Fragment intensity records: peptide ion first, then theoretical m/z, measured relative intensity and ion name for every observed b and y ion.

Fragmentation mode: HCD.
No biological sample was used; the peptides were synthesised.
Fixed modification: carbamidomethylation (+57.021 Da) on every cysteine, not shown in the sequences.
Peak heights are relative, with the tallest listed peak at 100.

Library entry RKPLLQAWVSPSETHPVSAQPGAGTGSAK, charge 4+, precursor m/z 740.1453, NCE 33
147.113		7.9 [y1]
218.150		8.2 [y2]
285.203		6.3 [b2]
296.158		1.4 [y7++]
304.716		3.2 [b5++]
305.182		5.0 [y3]
362.203		10.7 [y4]
368.745		8.5 [b6++]
373.196		27.1 [y9++]
382.256		2.9 [b3]
404.264		26.7 [b7++]
455.266		1.1 [b12+++]
463.251		6.7 [y5]
495.340		9.9 [b4]
497.303		38.7 [b8++]
520.273		19.9 [y6]
546.837		27.6 [b9++]
561.276		2.6 [y18+++]
590.353		11.7 [b10++]
591.310		9.1 [y7]
593.627		2.5 [y19+++]
608.424		16.0 [b5]
614.320		8.6 [y14++]
648.331		14.6 [y8]
682.849		8.6 [y15++]
733.373		8.0 [y16++]
736.483		19.3 [b6]
745.384		100.0 [y9]
746.917		1.2 [b13++]
797.441		1.8 [b14++]
807.520		30.5 [b7]
841.411		6.9 [y18++]
865.970		2.6 [b15++]
873.442		5.3 [y10]
889.937		52.5 [y19++]
933.453		79.9 [y20++]
944.480		6.3 [y11]
982.987		30.1 [y21++]
993.599		17.6 [b8]
1031.512		14.2 [y12]
1043.066		2.0 [b19++]
1076.027		9.2 [y22++]
1092.668		7.6 [b9]
1107.095		3.6 [b20++]
1111.545		5.7 [y23++]
1130.580		3.9 [y13]
1179.700		5.2 [b10]
1227.633		48.8 [y14]
1364.692		4.6 [y15]
1465.739		2.8 [y16]

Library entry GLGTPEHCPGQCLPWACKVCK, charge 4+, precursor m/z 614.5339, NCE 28
147.113		9.7 [y1]
171.113		52.8 [b2]
228.134		19.6 [b3]
307.143		9.4 [y2]
329.182		25.6 [b4]
347.672		3.2 [y5++]
406.212		3.2 [y3]
524.757		67.0 [y8++]
535.256		7.9 [y13+++]
567.753		15.9 [b11++]
581.299		8.3 [y9++]
634.286		7.3 [y15+++]
661.314		10.6 [y10++]
694.337		13.1 [y5]
704.311		6.7 [b13++]
709.651		100.0 [y17+++]
743.334		7.4 [y18+++]
753.854		6.8 [y12++]
762.341		67.2 [y19+++]
765.375		22.8 [y6]
802.381		29.0 [y13++]
882.396		6.7 [y14++]
951.454		12.8 [y7]
1048.507		66.4 [y8]
1161.591		4.0 [y9]

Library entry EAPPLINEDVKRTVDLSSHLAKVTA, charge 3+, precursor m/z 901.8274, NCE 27
191.103		12.3 [y2]
201.087		39.4 [b2]
290.171		7.0 [y3]
298.140		6.7 [b3]
418.266		14.8 [y4]
489.303		15.2 [y5]
621.361		11.9 [b6]
1026.594		9.3 [y10]
1042.061		44.7 [y19++]
1098.603		24.4 [y20++]
1155.145		10.8 [y21++]
1203.671		100.0 [y22++]
1252.198		51.3 [y23++]

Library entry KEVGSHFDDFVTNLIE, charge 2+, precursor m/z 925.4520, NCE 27
148.060		2.0 [y1]
258.145		0.8 [b2]
261.145		9.5 [y2]
357.213		1.8 [b3]
374.229		1.9 [y3]
488.271		1.4 [y4]
501.267		1.6 [b5]
508.228		0.8 [b9++]
581.762		3.6 [b10++]
589.319		2.0 [y5]
631.296		8.8 [b11++]
638.326		3.7 [b6]
681.820		10.6 [b12++]
738.841		50.1 [b13++]
785.394		2.9 [b7]
795.383		100.0 [b14++]
851.925		33.0 [b15++]
900.421		2.9 [b8]
1015.448		3.3 [b9]
1162.516		3.5 [b10]
1261.585		8.2 [b11]
1362.632		2.4 [b12]
1476.675		1.6 [b13]
1589.759		0.9 [b14]

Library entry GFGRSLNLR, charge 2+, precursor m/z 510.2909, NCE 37
175.119		100.0 [y1]
205.097		33.7 [b2]
262.119		4.9 [b3]
288.203		10.9 [y2]
379.735		4.1 [y6++]
402.246		18.3 [y3]
408.246		9.1 [y7++]
418.220		15.6 [b4]
423.235		1.4 [b8++]
481.780		4.9 [y8++]
505.252		10.3 [b5]
515.330		22.9 [y4]
602.362		92.4 [y5]
618.336		16.6 [b6]
732.379		85.0 [b7]
845.463		17.0 [b8]

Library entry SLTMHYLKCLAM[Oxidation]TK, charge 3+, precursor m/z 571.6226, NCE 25
147.113		1.4 [y1]
201.123		16.8 [b2]
248.160		1.1 [y2]
302.171		4.5 [b3]
370.177		5.0 [y6++]
395.196		0.6 [y3]
434.225		4.0 [y7++]
466.233		5.2 [y4]
487.760		1.3 [b8++]
490.767		2.1 [y8++]
567.775		5.0 [b9++]
570.270		2.1 [b5]
572.299		100.0 [y9++]
579.317		5.9 [y5]
624.317		1.6 [b10++]
640.828		15.5 [y10++]
706.348		14.9 [y11++]
733.334		3.4 [b6]
739.348		12.4 [y6]
756.872		92.2 [y12++]
813.414		2.0 [y13++]
846.418		6.2 [b7]
867.443		2.8 [y7]
974.513		2.1 [b8]
980.527		1.2 [y8]
1143.590		1.7 [y9]

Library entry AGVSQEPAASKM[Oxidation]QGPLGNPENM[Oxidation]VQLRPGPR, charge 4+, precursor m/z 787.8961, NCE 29
129.066		2.8 [b2]
175.119		2.8 [y1]
228.134		12.4 [b3]
272.172		4.8 [y2]
315.166		9.2 [b4]
426.246		2.1 [y4]
443.225		6.1 [b5]
470.582		2.9 [y12+++]
572.267		18.4 [b6]
592.322		2.8 [y10++]
597.649		5.0 [y16+++]
669.320		2.1 [b7]
679.822		2.0 [b14++]
705.370		13.6 [y12++]
762.391		5.4 [y13++]
780.063		6.7 [y21+++]
790.902		13.9 [y14++]
803.742		4.4 [y22+++]
827.421		4.6 [y23+++]
859.772		100.0 [y24+++]
870.423		3.1 [b18++]
895.970		17.8 [y16++]
898.427		2.6 [b10]
902.786		12.0 [y25+++]
924.481		15.6 [y17++]
940.797		3.4 [b27+++]
945.473		4.9 [y26+++]
974.483		13.0 [y27+++]
988.510		6.9 [y18++]
1062.028		5.6 [y19++]

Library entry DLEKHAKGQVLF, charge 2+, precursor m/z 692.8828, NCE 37
166.086		65.9 [y1]
229.118		100.0 [b2]
279.170		53.8 [y2]
358.161		27.3 [b3]
411.727		18.3 [b7++]
440.238		16.4 [b8++]
486.256		8.7 [b4]
504.267		80.2 [b9++]
514.306		6.2 [y9++]
553.801		61.9 [b10++]
610.343		16.1 [b11++]
623.315		10.2 [b5]
691.414		18.6 [y6]
694.352		60.2 [b6]
822.447		28.4 [b7]
879.468		16.1 [b8]
899.510		37.5 [y8]
1007.527		45.3 [b9]
1027.605		6.5 [y9]
1106.595		19.3 [b10]

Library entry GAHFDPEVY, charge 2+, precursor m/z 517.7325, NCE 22
182.081		80.5 [y1]
266.125		2.5 [b3]
281.150		18.8 [y2]
377.661		14.9 [b7++]
413.193		7.7 [b4]
427.196		23.5 [b8++]
528.220		13.5 [b5]
754.315		89.0 [b7]
853.384		100.0 [b8]

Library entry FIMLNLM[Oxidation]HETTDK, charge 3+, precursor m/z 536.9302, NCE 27
147.113		2.6 [y1]
261.160		15.7 [b2]
262.140		1.6 [y2]
363.187		1.7 [y3]
392.200		1.3 [b3]
439.190		0.9 [y7++]
464.235		2.6 [y4]
495.732		2.2 [y8++]
505.284		0.4 [b4]
552.753		14.1 [y9++]
593.278		1.8 [y5]
609.295		20.4 [y10++]
674.815		100.0 [y11++]
730.337		5.6 [y6]
731.357		12.7 [y12++]
877.372		5.0 [y7]
990.456		3.1 [y8]
1104.499		5.3 [y9]
1217.583		1.2 [y10]

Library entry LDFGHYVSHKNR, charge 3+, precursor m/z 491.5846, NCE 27
175.119		5.7 [y1]
229.118		22.3 [b2]
277.662		2.9 [y4++]
289.162		3.8 [y2]
321.178		3.2 [y5++]
367.169		1.5 [b6++]
370.712		0.9 [y6++]
376.187		1.4 [b3]
417.257		8.9 [y3]
452.243		9.1 [y7++]
520.773		20.3 [y8++]
528.749		1.2 [b9++]
549.284		42.1 [y9++]
554.316		5.5 [y4]
570.267		2.0 [b5]
592.796		2.4 [b10++]
622.818		95.0 [y10++]
641.348		10.7 [y5]
649.817		1.2 [b11++]
680.331		100.0 [y11++]
740.416		9.8 [y6]
832.399		2.2 [b7]
903.480		9.3 [y7]
919.431		1.5 [b8]

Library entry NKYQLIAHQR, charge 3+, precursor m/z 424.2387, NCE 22
136.074		3.2 [imm(Y)]
175.119		2.9 [y1]
220.622		10.5 [y3++]
243.145		7.8 [b2]
256.140		13.0 [y4++]
267.637		3.5 [b4++]
303.178		8.0 [y2]
312.682		8.9 [y5++]
324.179		8.3 [b5++]
369.224		5.2 [y6++]
380.721		4.6 [b6++]
406.208		4.9 [b3]
416.240		2.1 [b7++]
433.254		10.7 [y7++]
440.236		28.4 [y3]
484.769		3.5 [b8++]
511.274		73.7 [y4]
514.785		100.0 [y8++]
534.267		14.0 [b4]
548.799		1.2 [b9++]
578.833		12.0 [y9++]
624.358		17.0 [y5]
647.351		31.2 [b5]
737.442		8.2 [y6]
760.435		4.0 [b6]
831.472		2.7 [b7]
865.500		1.4 [y7]